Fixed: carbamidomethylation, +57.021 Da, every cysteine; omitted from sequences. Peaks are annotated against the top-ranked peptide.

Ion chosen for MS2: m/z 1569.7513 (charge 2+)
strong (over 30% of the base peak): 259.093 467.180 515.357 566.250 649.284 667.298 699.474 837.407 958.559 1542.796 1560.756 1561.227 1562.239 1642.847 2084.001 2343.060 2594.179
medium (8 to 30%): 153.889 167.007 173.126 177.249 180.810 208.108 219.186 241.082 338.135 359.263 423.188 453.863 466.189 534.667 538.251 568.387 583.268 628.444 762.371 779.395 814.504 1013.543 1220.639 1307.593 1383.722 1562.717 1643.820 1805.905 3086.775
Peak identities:
| m/z | ion |
|---|---|
| 467.18 | b4-NH3 |
| 667.30 | b6-NH3 |
| 958.56 | y10 |
| 515.36 | y5 |
| 566.25 | b5-NH3 |
| 699.47 | y7 |
| 1560.76 | p-H2O++ |
| 837.41 | b8-NH3 |
| 1561.23 | p-NH3++ |
| 259.09 | internal EE |
| 1642.85 | y16 |
| 1383.72 | y13 |
| 814.50 | y8 |
| 1220.64 | y12 |
| 359.26 | y3 |
| 466.19 | b4-H2O |
| 1805.91 | y17 |
| 628.44 | y6 |
| 779.40 | b7-H2O |
| 241.08 | internal EE-H2O |
| 423.19 | internal YTSA |
| 583.27 | b5 |
| 338.14 | b3-NH3 |
| 208.11 | b2-H2O |
Peptide call: QPEEVTLGMANYYTSAYFDGSDALGVLVK
Assignment confidence: strong
Also possible: nothing close
Explained intensity: 61%; Cleavages seen: 11 of 28; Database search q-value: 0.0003; From protein: Molybdopterin oxidoreductase (B9G79_10835, A0A1Z3N9A3); Location: 96-124; Neutral mass: 3137.488 Da; Order not fixed by the main ion series: Q1-V5, T6-Y12, T14-A16, F18-D19, G20-S21, G25-V26, L27-K29

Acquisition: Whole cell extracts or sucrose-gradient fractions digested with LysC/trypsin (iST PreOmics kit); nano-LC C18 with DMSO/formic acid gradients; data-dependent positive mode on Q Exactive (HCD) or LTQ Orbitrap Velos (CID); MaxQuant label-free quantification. Sample conditions: organism: Bdellovibrio bacteriovorus; material: cells; extract: whole cell extract; method: Q Exactive, HCD, 120 min gradient. Proteins were digested with trypsin. How were the ions fragmented? By HCD.